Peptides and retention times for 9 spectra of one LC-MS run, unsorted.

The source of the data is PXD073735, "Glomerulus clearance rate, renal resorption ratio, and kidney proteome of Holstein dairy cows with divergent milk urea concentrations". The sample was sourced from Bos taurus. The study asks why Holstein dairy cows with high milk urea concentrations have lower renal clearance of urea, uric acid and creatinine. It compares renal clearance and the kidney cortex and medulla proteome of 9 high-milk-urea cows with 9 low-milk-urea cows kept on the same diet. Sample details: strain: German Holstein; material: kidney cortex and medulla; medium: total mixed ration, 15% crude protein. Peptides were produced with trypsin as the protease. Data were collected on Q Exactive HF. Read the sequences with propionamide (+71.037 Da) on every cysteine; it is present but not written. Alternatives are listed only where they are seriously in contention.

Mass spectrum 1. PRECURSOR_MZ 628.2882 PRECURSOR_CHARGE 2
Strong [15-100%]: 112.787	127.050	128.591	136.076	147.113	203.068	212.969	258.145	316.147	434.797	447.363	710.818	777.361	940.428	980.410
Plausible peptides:
1. SDLYEEKDEK | 0.99
Ions assigned: {"y1": 147.11, "y6": 777.36, "y7": 940.43, "b2": 203.07, "b3": 316.15, "b8": 980.41, "y2-H2O": 258.15, "immonium Y": 136.08}
Elution time: 16.4 minutes

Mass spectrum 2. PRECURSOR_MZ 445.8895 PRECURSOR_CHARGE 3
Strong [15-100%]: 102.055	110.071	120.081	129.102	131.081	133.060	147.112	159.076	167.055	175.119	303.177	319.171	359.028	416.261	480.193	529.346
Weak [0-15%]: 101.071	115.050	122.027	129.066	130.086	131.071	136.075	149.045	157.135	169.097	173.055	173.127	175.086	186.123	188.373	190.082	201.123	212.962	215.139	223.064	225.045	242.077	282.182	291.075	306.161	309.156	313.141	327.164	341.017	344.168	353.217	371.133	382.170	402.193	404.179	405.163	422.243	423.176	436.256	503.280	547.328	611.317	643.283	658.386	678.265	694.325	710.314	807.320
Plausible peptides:
1. GKTDM[Oxidation]EEIIQR | 0.99
Ions assigned: {"y1": 175.12, "y2": 303.18, "y3": 416.26, "y4": 529.35, "y5": 658.39, "b2": 186.12, "b4": 402.19, "b7": 807.32, "b2-NH3": 169.10, "immonium Q": 101.07, "immonium E": 102.06}
Elution time: 21.5 minutes

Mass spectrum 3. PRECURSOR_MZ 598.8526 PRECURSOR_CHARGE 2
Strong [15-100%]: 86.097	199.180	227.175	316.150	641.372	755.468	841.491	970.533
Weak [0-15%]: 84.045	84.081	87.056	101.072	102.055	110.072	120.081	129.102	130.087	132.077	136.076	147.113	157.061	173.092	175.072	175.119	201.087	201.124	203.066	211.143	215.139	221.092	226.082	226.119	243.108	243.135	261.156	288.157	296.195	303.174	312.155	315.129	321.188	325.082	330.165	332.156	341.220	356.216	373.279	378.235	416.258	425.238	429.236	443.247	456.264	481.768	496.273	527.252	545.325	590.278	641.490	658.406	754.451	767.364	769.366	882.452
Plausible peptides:
1. IIESLPQIQR | 0.99
Ions assigned: {"y1": 175.12, "y2": 303.17, "y3": 416.26, "y5": 641.37, "y5++": 321.19, "y6": 754.45, "y7": 841.49, "y8": 970.53, "b2": 227.18, "b3": 356.22, "b4": 443.25, "b4-H2O": 425.24, "a2": 199.18, "int. SL": 201.12, "int. LP": 211.14, "int. IE-CO": 215.14, "int. PQ": 226.12, "int. IE": 243.14, "int. IES-H2O": 312.16, "int. IES": 330.17, "immonium E-H2O": 84.05, "immonium L/I": 86.10, "immonium Q": 101.07, "immonium E": 102.06}
Another precursor seems to contribute: AENQPIGDILK/2 at m/z 599.33, with y1 147.11, b2 201.09, b3 315.13, y3 373.28, y5 545.33, y6 658.41, y7 755.47
Elution time: 49.8 minutes

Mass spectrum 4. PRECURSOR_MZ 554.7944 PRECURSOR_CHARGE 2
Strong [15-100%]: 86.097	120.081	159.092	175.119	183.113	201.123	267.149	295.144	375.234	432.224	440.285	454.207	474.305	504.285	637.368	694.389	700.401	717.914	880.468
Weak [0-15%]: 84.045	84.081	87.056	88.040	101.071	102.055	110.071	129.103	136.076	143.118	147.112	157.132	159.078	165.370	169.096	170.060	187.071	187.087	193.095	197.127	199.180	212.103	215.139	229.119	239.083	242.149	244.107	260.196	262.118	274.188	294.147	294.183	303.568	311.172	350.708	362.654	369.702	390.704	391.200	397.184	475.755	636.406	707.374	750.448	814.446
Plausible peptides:
1. EVWGYVTVR | 0.99
Ions assigned: {"y1": 175.12, "y2": 274.19, "y3": 375.23, "y4": 474.31, "y5": 637.37, "y6": 694.39, "y7": 880.47, "b2": 229.12, "y7-NH3++": 432.22, "b3-H2O": 397.18, "b4-H2O": 454.21, "a1": 102.06, "a2": 201.12, "immonium E-H2O": 84.05, "immonium Y": 136.08, "immonium W": 159.09}
Elution time: 54.7 minutes

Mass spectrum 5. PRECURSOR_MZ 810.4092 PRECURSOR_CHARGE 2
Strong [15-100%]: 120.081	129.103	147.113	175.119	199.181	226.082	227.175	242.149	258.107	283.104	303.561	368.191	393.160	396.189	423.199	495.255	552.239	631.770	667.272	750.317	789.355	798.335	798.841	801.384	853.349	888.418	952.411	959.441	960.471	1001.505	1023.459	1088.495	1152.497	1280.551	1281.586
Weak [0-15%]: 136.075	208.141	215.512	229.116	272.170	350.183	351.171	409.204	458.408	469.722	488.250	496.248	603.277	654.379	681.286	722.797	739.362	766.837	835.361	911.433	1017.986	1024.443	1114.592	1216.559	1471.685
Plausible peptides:
1. LLIQEAVWDETM[Oxidation]R | 0.99
Ions assigned: {"y1": 175.12, "y3": 423.20, "y4": 552.24, "y5": 667.27, "y6": 853.35, "y7": 952.41, "y8": 1023.46, "y9": 1152.50, "y10": 1280.55, "b2": 227.18, "y6-CH4SO": 789.36, "y7-CH4SO": 888.42, "y9-CH4SO": 1088.50, "y10-CH4SO": 1216.56, "y10-H2O++": 631.77, "a2": 199.18}
Elution time: 67.8 minutes

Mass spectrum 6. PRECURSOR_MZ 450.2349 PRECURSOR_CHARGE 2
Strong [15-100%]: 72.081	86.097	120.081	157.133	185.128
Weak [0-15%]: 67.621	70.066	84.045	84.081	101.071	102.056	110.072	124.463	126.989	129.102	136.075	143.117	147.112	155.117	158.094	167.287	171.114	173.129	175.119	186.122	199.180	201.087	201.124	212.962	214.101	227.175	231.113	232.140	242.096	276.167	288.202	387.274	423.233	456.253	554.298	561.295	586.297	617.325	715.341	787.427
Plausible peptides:
1. ALEYFTR | 0.99
Ions assigned: {"y1": 175.12, "y2": 276.17, "y3": 423.23, "y4": 586.30, "y5": 715.34, "b2": 185.13, "y1-NH3": 158.09, "a2": 157.13, "immonium E-H2O": 84.05, "immonium L/I": 86.10, "immonium E": 102.06, "immonium F": 120.08, "immonium Y": 136.08}
Elution time: 42.1 minutes

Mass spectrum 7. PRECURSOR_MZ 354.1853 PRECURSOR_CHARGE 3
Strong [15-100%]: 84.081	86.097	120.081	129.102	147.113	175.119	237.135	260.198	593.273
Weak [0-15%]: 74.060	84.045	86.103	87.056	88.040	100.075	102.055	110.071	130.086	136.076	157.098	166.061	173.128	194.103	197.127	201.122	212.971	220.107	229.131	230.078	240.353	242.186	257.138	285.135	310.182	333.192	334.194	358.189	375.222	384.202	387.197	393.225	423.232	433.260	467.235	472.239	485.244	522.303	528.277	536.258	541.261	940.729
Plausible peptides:
1. VHFTSNDLK | 0.99
Ions assigned: {"y1": 147.11, "y1++": 74.06, "y2": 260.20, "y3": 375.22, "b2": 237.14, "b3": 384.20, "b4": 485.24, "y1-H2O": 129.10, "y1-NH3": 130.09, "y2-H2O": 242.19, "y4-NH3": 472.24, "b4-H2O": 467.24, "int. ND": 230.08, "int. HF-CO": 257.14, "int. HF": 285.14, "immonium K-NH3": 84.08, "immonium L/I": 86.10, "immonium N": 87.06, "immonium D": 88.04, "immonium H": 110.07, "immonium F": 120.08}
Elution time: 22.9 minutes

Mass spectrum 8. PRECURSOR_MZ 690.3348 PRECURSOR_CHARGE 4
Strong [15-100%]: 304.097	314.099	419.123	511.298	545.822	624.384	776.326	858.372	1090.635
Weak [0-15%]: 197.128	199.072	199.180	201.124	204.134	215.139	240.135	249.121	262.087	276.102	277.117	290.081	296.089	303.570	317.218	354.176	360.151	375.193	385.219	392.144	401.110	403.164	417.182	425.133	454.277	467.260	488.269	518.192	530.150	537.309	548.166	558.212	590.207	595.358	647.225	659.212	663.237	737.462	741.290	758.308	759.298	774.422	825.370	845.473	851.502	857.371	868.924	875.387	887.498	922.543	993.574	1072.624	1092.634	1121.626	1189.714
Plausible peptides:
1. GSNTCELVFEDCEVPAANILGHLGK | 0.99
Ions assigned: {"y2": 204.13, "y3": 317.22, "y4": 454.28, "y5": 511.30, "y6": 624.38, "y7": 737.46, "y8": 851.50, "y9": 922.54, "y10": 993.57, "y11": 1090.64, "y11++": 545.82, "y12": 1189.71, "y12++": 595.36, "y16++": 868.92, "b4": 360.15, "b6": 663.24, "b7": 776.33, "b8": 875.39, "y11-NH3++": 537.31, "b7-H2O": 758.31, "b7-NH3": 759.30, "b8-H2O": 857.37, "b8-NH3": 858.37, "int. VP": 197.13, "int. PAA": 240.14, "int. FE-CO": 249.12, "int. DC-CO": 262.09, "int. TC": 276.10, "int. FE": 277.12, "int. DC": 290.08, "int. CE": 304.10, "int. PAAN": 354.18, "int. FED": 392.14, "int. EDC-H2O": 401.11, "int. CEV": 403.16, "int. CEL": 417.18, "int. EDC": 419.12, "int. PAANI": 467.26, "int. DCEV": 518.19, "int. EDCE": 548.17}
Elution time: 77.8 minutes

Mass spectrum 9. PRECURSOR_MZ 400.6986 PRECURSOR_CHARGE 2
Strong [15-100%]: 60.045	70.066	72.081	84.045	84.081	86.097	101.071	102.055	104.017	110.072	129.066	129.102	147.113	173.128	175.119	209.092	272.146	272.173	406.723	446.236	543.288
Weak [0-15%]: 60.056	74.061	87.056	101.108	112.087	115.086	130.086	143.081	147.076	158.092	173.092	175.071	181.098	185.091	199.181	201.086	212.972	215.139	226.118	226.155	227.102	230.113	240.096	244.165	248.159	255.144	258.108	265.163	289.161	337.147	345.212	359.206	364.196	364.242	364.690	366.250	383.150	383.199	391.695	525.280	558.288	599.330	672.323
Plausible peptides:
1. GAEPSSPR | 0.99
Ions assigned: {"y1": 175.12, "y2": 272.17, "y3": 359.21, "y4": 446.24, "y5": 543.29, "y5++": 272.15, "y6": 672.32, "b2": 129.07, "b3": 258.11, "y1-NH3": 158.09, "y2-NH3": 255.14, "y5-H2O": 525.28, "b3-H2O": 240.10, "b4-H2O": 337.15, "a2": 101.07, "a3": 230.11, "p-H2O++": 391.70, "int. SS-CO": 147.08, "int. AE-CO": 173.09, "int. SS": 175.07, "int. PS": 185.09, "int. AE": 201.09, "int. EP-H2O": 209.09, "int. EP": 227.10, "immonium S": 60.05, "immonium P": 70.07, "immonium E-H2O": 84.05, "immonium E": 102.06, "immonium R-NH3": 112.09}
Elution time: 9.2 minutes